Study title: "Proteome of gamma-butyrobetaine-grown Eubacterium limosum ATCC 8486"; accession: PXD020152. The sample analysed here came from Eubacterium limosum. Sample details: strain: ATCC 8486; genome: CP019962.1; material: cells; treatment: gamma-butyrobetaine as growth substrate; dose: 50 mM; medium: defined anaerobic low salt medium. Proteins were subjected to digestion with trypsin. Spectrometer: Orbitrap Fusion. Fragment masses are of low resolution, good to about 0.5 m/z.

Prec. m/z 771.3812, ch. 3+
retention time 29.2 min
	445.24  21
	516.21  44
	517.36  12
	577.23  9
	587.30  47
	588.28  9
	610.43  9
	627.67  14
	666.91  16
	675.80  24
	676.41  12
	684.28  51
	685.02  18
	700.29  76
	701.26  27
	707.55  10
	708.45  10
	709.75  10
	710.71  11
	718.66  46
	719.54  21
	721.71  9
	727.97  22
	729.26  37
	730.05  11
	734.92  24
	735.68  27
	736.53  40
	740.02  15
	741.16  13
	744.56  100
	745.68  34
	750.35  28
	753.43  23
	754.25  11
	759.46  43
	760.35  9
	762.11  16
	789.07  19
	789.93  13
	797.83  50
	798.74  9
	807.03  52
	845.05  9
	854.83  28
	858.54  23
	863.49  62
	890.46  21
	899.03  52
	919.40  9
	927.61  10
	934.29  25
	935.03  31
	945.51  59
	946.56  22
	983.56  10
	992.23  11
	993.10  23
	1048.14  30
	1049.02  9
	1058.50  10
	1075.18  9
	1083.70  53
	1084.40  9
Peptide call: VDNPNTHGTGC(+57.02)TLSSAIAANLAK
Reliability: 99%
Formula: C95H158N30O35S | Precursor error: -0.4 ppm | Matched intensity: 47% | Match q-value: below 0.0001 | Protein: Hydroxymethylpyrimidine/phosphomethylpyrimidine kinase (B2M23_09900, A0AAC9W396) | Neutral mass: 2311.122 Da | Stretches of unproven order: V1-C11, S15-A16, N20-L21
Fragment assignments:
	445.24  21 <y4>
	516.21  44 <y5>
	517.36  12 <y5 M+1>
	577.23  9 <b11²⁺>
	587.30  47 <y6>
	588.28  9 <y6 M+1>
	610.43  9 <?>
	627.67  14 <b12²⁺>
	666.91  16 <?>
	675.80  24 <?>
	676.41  12 <?>
	684.28  51 <b13²⁺>
	685.02  18 <?>
	700.29  76 <y7>
	701.26  27 <y7 M+1>
	707.55  10 <?>
	708.45  10 <?>
	709.75  10 <?>
	710.71  11 <?>
	718.66  46 <?>
	719.54  21 <?>
	721.71  9 <?>
	727.97  22 <b14²⁺>
	729.26  37 <?>
	730.05  11 <?>
	734.92  24 <?>
	735.68  27 <?>
	736.53  40 <?>
	740.02  15 <?>
	741.16  13 <?>
	744.56  100 <?>
	745.68  34 <?>
	750.35  28 <?>
	753.43  23 <y8-H2O>
	754.25  11 <y8-H2O M+1>
	759.46  43 <?>
	760.35  9 <?>
	762.11  16 <?>
	789.07  19 <?>
	789.93  13 <?>
	797.83  50 <?>
	798.74  9 <?>
	807.03  52 <b16²⁺>
	845.05  9 <?>
	854.83  28 <?>
	858.54  23 <y9>
	863.49  62 <b17²⁺>
	890.46  21 <?>
	899.03  52 <b18²⁺>
	919.40  9 <?>
	927.61  10 <?>
	934.29  25 <b19²⁺>
	935.03  31 <?>
	945.51  59 <y10>
	946.56  22 <y10 M+1>
	983.56  10 <?>
	992.23  11 <?>
	993.10  23 <?>
	1048.14  30 <b21²⁺>
	1049.02  9 <?>
	1058.50  10 <y11>
	1075.18  9 <?>
	1083.70  53 <b22²⁺>
	1084.40  9 <?>